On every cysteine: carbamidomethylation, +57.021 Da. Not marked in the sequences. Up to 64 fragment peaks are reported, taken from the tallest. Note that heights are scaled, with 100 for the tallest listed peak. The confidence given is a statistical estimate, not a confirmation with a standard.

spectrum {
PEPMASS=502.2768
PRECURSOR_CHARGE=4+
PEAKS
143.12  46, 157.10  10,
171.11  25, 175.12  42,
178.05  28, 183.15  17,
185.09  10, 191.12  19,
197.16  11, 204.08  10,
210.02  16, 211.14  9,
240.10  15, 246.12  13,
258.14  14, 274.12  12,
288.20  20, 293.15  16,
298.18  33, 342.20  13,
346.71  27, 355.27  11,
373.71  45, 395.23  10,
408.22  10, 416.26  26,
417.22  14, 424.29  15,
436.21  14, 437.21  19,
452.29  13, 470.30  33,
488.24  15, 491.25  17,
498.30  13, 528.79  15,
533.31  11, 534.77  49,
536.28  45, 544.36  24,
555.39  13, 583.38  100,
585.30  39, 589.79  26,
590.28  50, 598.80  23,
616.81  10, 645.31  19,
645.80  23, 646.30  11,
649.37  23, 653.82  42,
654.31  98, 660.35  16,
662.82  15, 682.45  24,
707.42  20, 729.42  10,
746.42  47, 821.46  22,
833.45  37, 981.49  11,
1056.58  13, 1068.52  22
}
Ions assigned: 175.12 y1 +R, 288.20 y2 +L, 416.26 y3 +Q, 544.36 y4 +K, 707.42 y5 +Y, 821.46 y6 +N, 981.49 y7 +C, 491.25 y7(2+), 1068.52 y8 +S, 534.77 y8(2+), 598.80 y9(2+) +Q, 662.82 y10(2+) +Q, 355.27 b3 +KLL, 470.30 b4 +D, 583.38 b5 +L, 682.45 b6 +V, 589.79 y9-H2O(2+), 590.28 y9-NH3(2+), 653.82 y10-H2O(2+), 654.31 y10-NH3(2+), 452.29 b4-H2O, 555.39 a5, 342.20 int LLD, 533.31 int YKQL
Match: KLLDLVQQSCNYKQLR
Est. probability: 0.99
PTMs: only the fixed ones
Precursor mass error: +0.1 ppm
Matched intensity: 48%
Backbone bonds with an ion: 13 of 15

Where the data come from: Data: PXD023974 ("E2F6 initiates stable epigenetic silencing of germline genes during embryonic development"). Sample: Mus musculus. Experimental condition: strain: E14TG2a embryonic stem cells; material: nuclear extract; genotype: 3xHA-E2F6 expressing; treatment: anti-HA immunoprecipitation. The experiment used Q Exactive Plus as its mass spectrometer.